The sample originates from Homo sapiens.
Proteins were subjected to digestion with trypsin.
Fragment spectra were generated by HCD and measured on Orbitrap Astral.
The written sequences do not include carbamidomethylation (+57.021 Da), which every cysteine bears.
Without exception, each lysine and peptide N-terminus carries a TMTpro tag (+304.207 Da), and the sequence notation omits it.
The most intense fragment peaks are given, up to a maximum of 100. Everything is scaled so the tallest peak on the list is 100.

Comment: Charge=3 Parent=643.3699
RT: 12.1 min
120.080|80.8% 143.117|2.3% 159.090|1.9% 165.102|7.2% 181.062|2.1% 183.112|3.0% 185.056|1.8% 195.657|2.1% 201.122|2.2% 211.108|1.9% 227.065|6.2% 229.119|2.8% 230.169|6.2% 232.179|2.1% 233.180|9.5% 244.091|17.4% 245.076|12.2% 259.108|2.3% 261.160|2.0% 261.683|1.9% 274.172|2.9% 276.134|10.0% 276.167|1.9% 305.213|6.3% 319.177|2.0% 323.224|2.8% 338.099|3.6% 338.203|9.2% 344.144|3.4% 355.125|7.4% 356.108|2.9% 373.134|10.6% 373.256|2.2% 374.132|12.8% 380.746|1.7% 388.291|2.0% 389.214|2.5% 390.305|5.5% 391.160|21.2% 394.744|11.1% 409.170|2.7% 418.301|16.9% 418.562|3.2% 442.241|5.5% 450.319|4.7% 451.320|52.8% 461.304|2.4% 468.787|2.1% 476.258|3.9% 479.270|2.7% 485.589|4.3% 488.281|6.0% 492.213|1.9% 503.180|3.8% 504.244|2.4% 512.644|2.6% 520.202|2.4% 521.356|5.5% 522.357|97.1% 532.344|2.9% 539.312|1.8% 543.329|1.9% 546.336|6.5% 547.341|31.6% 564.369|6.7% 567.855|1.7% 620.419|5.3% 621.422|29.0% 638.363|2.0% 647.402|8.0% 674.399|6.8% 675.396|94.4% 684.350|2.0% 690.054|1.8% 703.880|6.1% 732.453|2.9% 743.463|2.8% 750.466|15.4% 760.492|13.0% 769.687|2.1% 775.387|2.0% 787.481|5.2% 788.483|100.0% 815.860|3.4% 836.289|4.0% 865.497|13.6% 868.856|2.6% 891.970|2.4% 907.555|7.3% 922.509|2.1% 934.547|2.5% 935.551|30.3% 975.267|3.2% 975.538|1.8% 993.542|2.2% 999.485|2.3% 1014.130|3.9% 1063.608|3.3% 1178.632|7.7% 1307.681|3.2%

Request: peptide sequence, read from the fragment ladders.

The precursor ion (m/z 643.3699, charge 3+) has a neutral mass of 1927.088 Da.

The y series goes from the C-terminus, and its starting value is water plus a proton (19.018):
y1 451.320: +432.302 = K(+304.21)
y2 522.357: +71.037 = A
y3 621.422: +99.065 = V
y4 750.466: +129.044 = E
y5 865.497: +115.031 = D
y6 993.542: +128.045 = Q
Whole peptide (MH+) minus the last y ion: 934.55 = unidentified residues

Here is the b series, read from the N-terminus and starting from a proton (1.007):
b1 418.301: +417.294 = L/I with the terminal +304.21
b2 547.341: +129.040 = E
b3 675.396: +128.055 = Q
b4 788.483: +113.087 = L/I
b5 935.551: +147.068 = F
b6 1063.608: +128.057 = Q
b7 1178.632: +115.024 = D
b8 1307.681: +129.049 = E
MH+ minus water minus the last b ion: 602.40 = unidentified residues

The peptide matched here is LEQLFQDEVAK; its mass is calculated as 1927.091 Da. The mass differences alone cannot distinguish L from I.

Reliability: confident
Peak annotations: 120.080 immonium F | 201.122 EV-CO internal | 211.108 EV-H2O internal | 227.065 DE-H2O internal | 229.119 EV internal | 244.091 QD internal | 245.076 DE internal | 261.160 LF internal | 261.683 y(2)++ | 276.134 FQ internal | 305.213 tag ion | 344.144 DEV internal | 355.125 QDE-H2O internal | 373.134 QDE internal | 390.305 a(1) | 391.160 FQD internal | 418.301 b(1) | 451.320 y(1) | 488.281 y(6)-H2O++ | 504.244 LFQD internal | 520.202 FQDE internal | 522.357 y(2) | 547.341 b(2) | 621.422 y(3) | 647.402 a(3) | 675.396 b(3) | 732.453 y(4)-H2O | 750.466 y(4) | 760.492 a(4) | 788.483 b(4) | 865.497 y(5) | 907.555 a(5) | 935.551 b(5) | 975.538 y(6)-H2O | 993.542 y(6) | 1063.608 b(6) | 1178.632 b(7) | 1307.681 b(8)